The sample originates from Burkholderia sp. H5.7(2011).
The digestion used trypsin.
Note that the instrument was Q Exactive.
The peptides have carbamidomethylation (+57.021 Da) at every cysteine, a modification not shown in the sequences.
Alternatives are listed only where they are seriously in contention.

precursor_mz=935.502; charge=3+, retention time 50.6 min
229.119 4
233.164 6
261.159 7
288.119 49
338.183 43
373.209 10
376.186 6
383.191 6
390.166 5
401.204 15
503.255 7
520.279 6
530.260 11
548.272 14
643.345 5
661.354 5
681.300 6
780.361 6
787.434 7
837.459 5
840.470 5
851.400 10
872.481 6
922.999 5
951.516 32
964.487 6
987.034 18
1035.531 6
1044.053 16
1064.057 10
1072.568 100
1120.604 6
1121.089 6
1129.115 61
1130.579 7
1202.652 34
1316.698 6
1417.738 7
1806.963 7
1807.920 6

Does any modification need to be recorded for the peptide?
No.

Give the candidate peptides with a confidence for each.
TADLFLGNAGTAVRPLTAALAVNGGDYR
Probability: 0.99

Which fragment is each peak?
m/z 229.119: internal DL
m/z 233.164: internal LF-CO
m/z 261.159: internal LF
m/z 288.119: b3
m/z 338.183: y2
m/z 373.209: a4
m/z 376.186: internal DLF
m/z 383.191: b4-H2O
m/z 401.204: b4
m/z 520.279: a5
m/z 530.260: b5-H2O
m/z 548.272: b5
m/z 643.345: b6-H2O
m/z 661.354: b6
m/z 681.300: y6
m/z 780.361: y7
m/z 787.434: y15++
m/z 851.400: y8
m/z 872.481: y17++
m/z 922.999: y18++
m/z 951.516: y19++
m/z 964.487: y9
m/z 987.034: y20++
m/z 1035.531: y10
m/z 1044.053: y21++
m/z 1064.057: y22-NH3++
m/z 1072.568: y22++
m/z 1120.604: y23-NH3++
m/z 1129.115: y23++
m/z 1202.652: y24++
m/z 1316.698: y26++
m/z 1417.738: y14

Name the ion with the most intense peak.
mz=1072.568; ion=y22++; description=the last 22 residues (GNAGTAVRPLTAALAVNGGDYR), charge 2+

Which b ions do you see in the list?
b3, b4, b5 and b6.

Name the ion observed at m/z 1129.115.
m/z 1129.115 is y23++: the last 23 residues (LGNAGTAVRPLTAALAVNGGDYR), charge 2+.